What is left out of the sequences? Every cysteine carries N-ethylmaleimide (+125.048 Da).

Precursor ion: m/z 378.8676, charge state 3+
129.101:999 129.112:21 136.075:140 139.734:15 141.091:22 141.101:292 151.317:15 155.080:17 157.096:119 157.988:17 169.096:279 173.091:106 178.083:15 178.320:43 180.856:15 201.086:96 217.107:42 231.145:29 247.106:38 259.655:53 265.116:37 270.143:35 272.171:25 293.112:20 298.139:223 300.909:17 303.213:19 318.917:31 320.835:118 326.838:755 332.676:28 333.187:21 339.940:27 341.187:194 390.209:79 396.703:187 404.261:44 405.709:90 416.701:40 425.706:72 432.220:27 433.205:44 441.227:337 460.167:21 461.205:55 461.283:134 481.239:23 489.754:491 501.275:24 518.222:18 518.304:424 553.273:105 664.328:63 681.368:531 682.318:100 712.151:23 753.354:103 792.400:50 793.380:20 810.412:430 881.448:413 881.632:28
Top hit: GVPAEYGGTRK (confidence 0.99)
Modified residues: none
Monoisotopic mass: 1133.5829 Da
Mass error: -1.7 ppm
Intensity explained: 85%
Bonds covered: 8 of 10
Measured neutral mass: 1133.581 Da
Ion assignments: a(2) 129.101, y(9)(3+) 326.838, y(6) 681.368, y(9)(2+) 489.754, y(7) 810.412, y(5) 518.304, y(8) 881.448, y(8)(2+) 441.227, int. PA-28 141.101, int. PA 169.096, int. PAE 298.139, y(6)(2+) 341.187, y(7)-18(2+) 396.703, immonium Y 136.075, y(4) 461.283, b(2) 157.096, int. AE-28 173.091, int. AE 201.086, y(7)(2+) 405.709, int. PAEY 461.205, y(5)(2+) 259.655, y(7)-18 792.400, y(3) 404.261, int. EY-28 265.116, y(4)(2+) 231.145, y(6)-17(2+) 332.676, y(8)-18(2+) 432.220, y(5)-17 501.275, y(9)-17(2+) 481.239, immonium R 129.112, int. EY 293.112, y(7)-17 793.380, y(2) 303.213, int. PAEYG 518.222

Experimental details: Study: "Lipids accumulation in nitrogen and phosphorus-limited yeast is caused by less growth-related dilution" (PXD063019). Organisms in this study: Yarrowia lipolytica and Rhodotorula toruloides. Sample details: strain: IFO0880; material: cells; method: label-free data-dependent acquisition, Orbitrap Fusion Lumos. Proteolytic enzyme: trypsin. Fragmentation type: HCD.